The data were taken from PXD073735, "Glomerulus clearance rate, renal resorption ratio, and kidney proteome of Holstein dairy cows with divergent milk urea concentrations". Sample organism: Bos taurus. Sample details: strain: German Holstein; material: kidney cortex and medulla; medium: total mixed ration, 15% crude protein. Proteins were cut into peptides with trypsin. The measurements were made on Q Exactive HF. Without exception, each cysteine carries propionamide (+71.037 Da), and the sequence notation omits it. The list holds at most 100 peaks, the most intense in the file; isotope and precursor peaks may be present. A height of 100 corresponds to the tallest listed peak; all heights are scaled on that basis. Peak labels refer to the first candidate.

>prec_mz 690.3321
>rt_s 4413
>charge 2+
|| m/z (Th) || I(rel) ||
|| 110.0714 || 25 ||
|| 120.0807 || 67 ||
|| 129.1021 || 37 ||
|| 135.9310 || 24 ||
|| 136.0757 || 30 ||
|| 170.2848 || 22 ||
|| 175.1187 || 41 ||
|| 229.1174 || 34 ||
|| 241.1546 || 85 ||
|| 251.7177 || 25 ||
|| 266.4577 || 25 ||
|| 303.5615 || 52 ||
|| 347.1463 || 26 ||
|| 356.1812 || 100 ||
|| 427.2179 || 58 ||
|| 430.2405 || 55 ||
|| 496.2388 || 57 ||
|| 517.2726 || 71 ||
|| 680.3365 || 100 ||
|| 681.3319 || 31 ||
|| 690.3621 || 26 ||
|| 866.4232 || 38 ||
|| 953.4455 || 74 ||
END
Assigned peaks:
y1 +R	175.1187
y4 +PGT	430.2405
y5 +S	517.2726
y6 +Y	680.3365
y7 +W	866.4232
y8 +S	953.4455
b2 +(+27.99)-VL	241.1546
b3 +D	356.1812
b4 +A	427.2179
b5-H2O	496.2388
internal LD	229.1174
Imm-Y	136.0757
First choice: (+27.99)-VLDASWYSPGTR - 90%
Mods: formylation on the N-terminus
Formula: C62H90N16O20
Calculated mass: 1378.6517 Da
Mass error: -1.5 ppm
Bonds covered: 8 of 11
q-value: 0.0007
Observed mass: 1378.650 Da
Residues whose order the peaks leave open: V1-L2, P9-T11